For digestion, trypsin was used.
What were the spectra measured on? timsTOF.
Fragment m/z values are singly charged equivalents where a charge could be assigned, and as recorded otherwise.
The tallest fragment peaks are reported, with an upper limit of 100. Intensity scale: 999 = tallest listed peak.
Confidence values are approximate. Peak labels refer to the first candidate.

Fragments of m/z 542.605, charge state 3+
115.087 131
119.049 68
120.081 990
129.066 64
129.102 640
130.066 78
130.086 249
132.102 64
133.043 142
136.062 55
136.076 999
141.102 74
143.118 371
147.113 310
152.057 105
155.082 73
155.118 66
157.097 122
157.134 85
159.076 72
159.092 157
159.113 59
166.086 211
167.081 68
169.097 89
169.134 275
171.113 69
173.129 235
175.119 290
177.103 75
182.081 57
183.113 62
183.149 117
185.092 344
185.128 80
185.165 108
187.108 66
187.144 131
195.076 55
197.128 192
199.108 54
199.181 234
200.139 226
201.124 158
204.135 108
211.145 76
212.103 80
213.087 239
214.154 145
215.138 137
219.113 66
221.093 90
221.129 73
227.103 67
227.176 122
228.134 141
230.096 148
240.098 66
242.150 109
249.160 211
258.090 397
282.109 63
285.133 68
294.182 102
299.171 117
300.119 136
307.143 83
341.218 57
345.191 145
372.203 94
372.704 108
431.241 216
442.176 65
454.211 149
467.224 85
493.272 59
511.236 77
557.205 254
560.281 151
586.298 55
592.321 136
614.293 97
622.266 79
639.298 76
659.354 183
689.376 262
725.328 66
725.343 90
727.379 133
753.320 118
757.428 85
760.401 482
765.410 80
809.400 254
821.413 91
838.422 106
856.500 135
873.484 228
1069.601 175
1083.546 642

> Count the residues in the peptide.
14 amino acid residues.

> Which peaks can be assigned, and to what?
y1 at 147.113 | y2 at 294.182 | y3 at 431.241 | y4 at 560.281 | y5 at 659.354 | y6 at 760.401 | y7 at 873.484 | y9 at 1069.601 | b2 at 213.087 | b3 at 300.119 | b5 at 557.205 | b7 at 753.320 | y1-H2O at 129.102 | y1-NH3 at 130.086 | b2-H2O at 195.076 | b3-H2O at 282.109 | a2 at 185.092 | a7 at 725.328 | int. PSPC[+57.0215] at 442.176 | int. PC[+57.0215]PV at 454.211 | int. TVEH at 467.224 | imm(F) at 120.081 | imm(C(cam)) at 133.043

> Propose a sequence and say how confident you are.
DPSPC[+57.0215]PVITVEHFK, 99%

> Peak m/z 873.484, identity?
The ion at m/z 873.484 is y7, corresponding to the last 7 residues (ITVEHFK), charge 1+.

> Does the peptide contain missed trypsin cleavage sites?
No missed sites.

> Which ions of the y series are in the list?
y1, y2, y3, y4, y5, y6, y7 and y9.

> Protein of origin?
AP2 associated kinase 1 (Aak1, A0A571BEI2), residues 141 to 154.